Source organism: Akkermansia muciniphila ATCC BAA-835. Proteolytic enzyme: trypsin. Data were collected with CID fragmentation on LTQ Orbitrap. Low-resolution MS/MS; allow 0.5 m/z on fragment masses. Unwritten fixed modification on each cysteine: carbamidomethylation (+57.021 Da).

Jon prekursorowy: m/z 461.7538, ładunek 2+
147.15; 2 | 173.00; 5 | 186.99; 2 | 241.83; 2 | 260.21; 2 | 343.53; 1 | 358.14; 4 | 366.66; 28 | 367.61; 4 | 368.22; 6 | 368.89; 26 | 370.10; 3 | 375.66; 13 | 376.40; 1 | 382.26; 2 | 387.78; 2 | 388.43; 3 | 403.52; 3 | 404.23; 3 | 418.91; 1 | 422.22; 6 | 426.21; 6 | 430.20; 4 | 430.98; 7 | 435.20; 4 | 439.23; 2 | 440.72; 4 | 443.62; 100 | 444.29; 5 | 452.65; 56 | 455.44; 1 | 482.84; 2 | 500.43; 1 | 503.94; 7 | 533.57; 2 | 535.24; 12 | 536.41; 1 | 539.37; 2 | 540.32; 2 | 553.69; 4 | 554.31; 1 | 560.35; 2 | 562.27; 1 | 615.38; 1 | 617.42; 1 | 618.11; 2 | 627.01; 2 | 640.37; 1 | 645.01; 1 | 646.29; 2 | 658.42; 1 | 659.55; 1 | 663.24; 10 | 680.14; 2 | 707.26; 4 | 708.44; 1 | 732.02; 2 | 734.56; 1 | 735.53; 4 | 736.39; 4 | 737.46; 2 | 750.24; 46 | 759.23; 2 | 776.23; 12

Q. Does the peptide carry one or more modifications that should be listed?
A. None.

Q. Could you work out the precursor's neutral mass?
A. The value is 921.493 Da, the product of (m/z − 1.00728) and 2.

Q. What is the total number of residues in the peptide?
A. 8 amino acid residues.

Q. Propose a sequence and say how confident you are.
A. ATSQFQIK (confidence 0.99)

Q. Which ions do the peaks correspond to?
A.
b2 173.00
y6-H2O(2+) 366.66
y6(2+) 375.66
y7(2+) 426.21
p-H2O(2+) 452.65
y4 or b5 535.24
b6 or y5 663.24
y6 750.24
b7-NH3 759.23
b7 776.23

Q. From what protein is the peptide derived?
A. Capsular exopolysaccharide family (Amuc_1413, B2UKW3), residues 53 to 60.

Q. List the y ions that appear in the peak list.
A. y6 and y7.